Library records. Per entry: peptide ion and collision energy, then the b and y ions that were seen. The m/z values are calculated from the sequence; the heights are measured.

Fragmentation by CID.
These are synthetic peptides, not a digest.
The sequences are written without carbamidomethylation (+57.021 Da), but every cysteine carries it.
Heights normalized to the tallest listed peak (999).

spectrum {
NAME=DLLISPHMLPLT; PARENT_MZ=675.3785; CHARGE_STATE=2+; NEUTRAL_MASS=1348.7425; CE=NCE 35
Peak,m/z,I(rel),label
1,229.118,80,b2
2,330.202,350,y3
3,342.202,300,b3
4,443.286,20,y4
5,455.286,310,b4
6,504.781,20,y9(2+)
7,510.781,20,b9(2+)
8,542.318,80,b5
9,559.307,340,b10(2+)
10,561.323,100,y10(2+)
11,574.327,10,y5
12,615.849,599,b11(2+)
13,617.865,20,y11(2+)
14,639.371,30,b6
15,711.386,60,y6
16,776.430,80,b7
17,808.439,170,y7
18,895.471,999,y8
19,907.471,30,b8
20,1008.555,250,y9
21,1020.555,979,b9
22,1117.607,20,b10
23,1121.639,40,y10
24,1230.692,50,b11
}

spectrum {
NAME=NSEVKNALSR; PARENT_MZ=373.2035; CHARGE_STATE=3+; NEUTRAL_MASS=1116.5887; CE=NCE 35
Peak,m/z,I(rel),label
1,175.119,122,y1
2,188.121,49,y3(2+)
3,202.082,317,b2
4,223.640,49,y4(2+)
5,262.151,658,y2
6,279.648,24,b5(2+)
7,280.661,122,y5(2+)
8,331.125,122,b3
9,336.669,73,b6(2+)
10,344.709,268,y6(2+)
11,375.235,171,y3
12,394.243,950,y7(2+)
13,428.730,146,b8(2+)
14,430.193,146,b4
15,446.272,195,y4
16,458.764,999,y8(2+)
17,472.246,49,b9(2+)
18,502.280,658,y9(2+)
19,558.288,49,b5
20,560.315,97,y5
21,743.368,49,b7
}

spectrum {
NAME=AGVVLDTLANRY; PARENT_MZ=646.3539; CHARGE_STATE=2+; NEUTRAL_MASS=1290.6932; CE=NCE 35
Peak,m/z,I(rel),label
1,228.134,60,b3
2,327.203,110,b4
3,338.182,70,y2
4,369.201,30,y6(2+)
5,426.714,10,y7(2+)
6,440.287,150,b5
7,452.225,290,y3
8,483.256,10,y8(2+)
9,523.262,519,y4
10,532.790,70,y9(2+)
11,555.314,999,b6
12,582.325,50,y10(2+)
13,610.835,50,y11(2+)
14,636.346,130,y5
15,656.361,50,b7
16,737.394,160,y6
17,769.445,270,b8
18,840.483,170,b9
19,852.421,400,y7
20,954.525,50,b10
21,965.505,270,y8
22,1064.573,80,y9
23,1110.627,50,b11
}

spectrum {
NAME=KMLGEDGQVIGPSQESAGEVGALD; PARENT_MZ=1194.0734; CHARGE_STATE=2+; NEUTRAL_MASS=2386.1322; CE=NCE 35
Peak,m/z,I(rel),label
1,474.256,30,y5
2,559.291,20,b5
3,660.320,20,y7
4,674.318,50,b6
5,731.357,20,y8
6,818.389,30,y9
7,859.398,90,b8
8,864.417,10,b17(2+)
9,947.432,20,y10
10,957.449,50,b19(2+)
11,958.466,290,b9
12,1006.983,120,b20(2+)
13,1035.494,40,b21(2+)
14,1071.013,140,b22(2+)
15,1071.550,999,b10
16,1075.490,20,y11
17,1127.555,230,b23(2+)
18,1128.572,190,b11
19,1162.522,20,y12
20,1259.575,130,y13
21,1312.657,40,b13
22,1316.596,709,y14
23,1429.681,200,y15
24,1440.715,50,b14
25,1528.749,50,y16
26,1569.758,80,b15
27,1656.807,30,y17
28,1713.829,40,y18
29,1727.827,70,b17
30,1913.891,50,b19
}

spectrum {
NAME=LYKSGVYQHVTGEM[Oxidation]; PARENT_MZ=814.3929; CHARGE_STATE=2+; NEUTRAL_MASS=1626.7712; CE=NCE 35
Peak,m/z,I(rel),label
1,277.155,60,b2
2,352.117,40,y3
3,405.250,80,b3
4,453.165,240,y4
5,492.282,100,b4
6,538.780,80,b9(2+)
7,540.245,60,y9(2+)
8,549.303,60,b5
9,552.233,160,y5
10,568.756,80,y10(2+)
11,588.314,40,b10(2+)
12,612.272,100,y11(2+)
13,638.838,60,b11(2+)
14,648.372,360,b6
15,667.349,300,b12(2+)
16,676.319,839,y12(2+)
17,689.292,400,y6
18,731.870,999,b13(2+)
19,757.851,260,y13(2+)
20,939.493,340,b8
21,980.414,559,y8
22,1076.552,220,b9
23,1079.483,40,y9
24,1136.504,260,y10
25,1175.621,440,b10
26,1223.536,420,y11
27,1276.668,240,b11
28,1333.690,80,b12
29,1351.631,100,y12
30,1462.733,100,b13
}

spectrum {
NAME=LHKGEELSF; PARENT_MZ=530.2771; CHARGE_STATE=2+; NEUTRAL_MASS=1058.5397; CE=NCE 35
Peak,m/z,I(rel),label
1,166.086,120,y1
2,218.637,10,b4(2+)
3,251.150,380,b2
4,253.118,370,y2
5,283.158,10,b5(2+)
6,347.680,40,b6(2+)
7,366.202,50,y3
8,379.245,50,b3
9,404.222,150,b7(2+)
10,436.267,20,b4
11,447.738,679,b8(2+)
12,473.735,999,y8(2+)
13,495.245,100,y4
14,565.309,90,b5
15,681.309,30,y6
16,694.352,150,b6
17,807.436,559,b7
18,809.404,509,y7
19,894.468,140,b8
20,946.463,40,y8
}

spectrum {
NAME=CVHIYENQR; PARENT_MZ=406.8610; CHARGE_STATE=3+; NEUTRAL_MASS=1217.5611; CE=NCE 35
Peak,m/z,I(rel),label
1,175.119,113,y1
2,199.086,97,b3(2+)
3,209.114,48,y3(2+)
4,255.628,64,b4(2+)
5,260.106,64,b2
6,273.635,32,y4(2+)
7,303.178,354,y2
8,337.160,242,b5(2+)
9,355.167,387,y5(2+)
10,397.165,983,b3
11,411.709,16,y6(2+)
12,417.220,919,y3
13,458.703,97,b7(2+)
14,480.238,354,y7(2+)
15,510.249,596,b4
16,522.732,48,b8(2+)
17,529.773,338,y8(2+)
18,546.263,999,y4
19,673.313,210,b5
20,709.326,306,y5
21,802.355,64,b6
22,822.410,32,y6
}

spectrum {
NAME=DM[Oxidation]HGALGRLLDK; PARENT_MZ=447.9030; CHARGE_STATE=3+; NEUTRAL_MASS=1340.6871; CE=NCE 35
Peak,m/z,I(rel),label
1,147.113,111,y1
2,262.140,22,y2
3,263.070,111,b2
4,351.219,22,y6(2+)
5,400.129,111,b3
6,407.761,44,y7(2+)
7,471.790,422,y9(2+)
8,484.243,44,b9(2+)
9,488.308,22,y4
10,528.187,22,b5
11,540.320,910,y10(2+)
12,540.785,999,b10(2+)
13,598.298,799,b11(2+)
14,701.430,22,y6
15,814.515,22,y7
}

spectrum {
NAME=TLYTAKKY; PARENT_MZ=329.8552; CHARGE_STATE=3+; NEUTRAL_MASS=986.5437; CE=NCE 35
Peak,m/z,I(rel),label
1,182.081,10,y1
2,215.139,130,b2
3,378.202,60,b3
4,387.213,999,y6(2+)
5,443.755,290,y7(2+)
6,509.308,10,y4
7,610.356,10,y5
}

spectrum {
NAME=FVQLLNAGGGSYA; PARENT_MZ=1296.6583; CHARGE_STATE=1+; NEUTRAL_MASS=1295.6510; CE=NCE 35
Peak,m/z,I(rel),label
1,375.203,20,b3
2,454.193,10,y5
3,488.287,40,b4
4,511.215,30,y6
5,582.252,40,y7
6,601.371,100,b5
7,696.295,210,y8
8,715.414,170,b6
9,786.451,420,b7
10,809.379,140,y9
11,843.472,100,b8
12,900.494,140,b9
13,922.463,110,y10
14,957.515,170,b10
15,1044.547,480,b11
16,1050.521,130,y11
17,1149.590,20,y12
18,1207.611,999,b12
}

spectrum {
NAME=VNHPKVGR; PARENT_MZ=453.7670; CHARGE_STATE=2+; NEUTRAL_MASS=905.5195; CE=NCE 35
Peak,m/z,I(rel),label
1,175.119,60,y1
2,214.119,30,b2
3,232.140,50,y2
4,278.682,60,y5(2+)
5,331.209,80,y3
6,338.200,100,b6(2+)
7,347.211,659,y6(2+)
8,351.178,529,b3
9,366.711,20,b7(2+)
10,404.233,200,y7(2+)
11,448.230,60,b4
12,459.304,40,y4
13,556.357,999,y5
14,576.325,30,b5
15,675.394,20,b6
16,693.415,150,y6
17,732.415,30,b7
}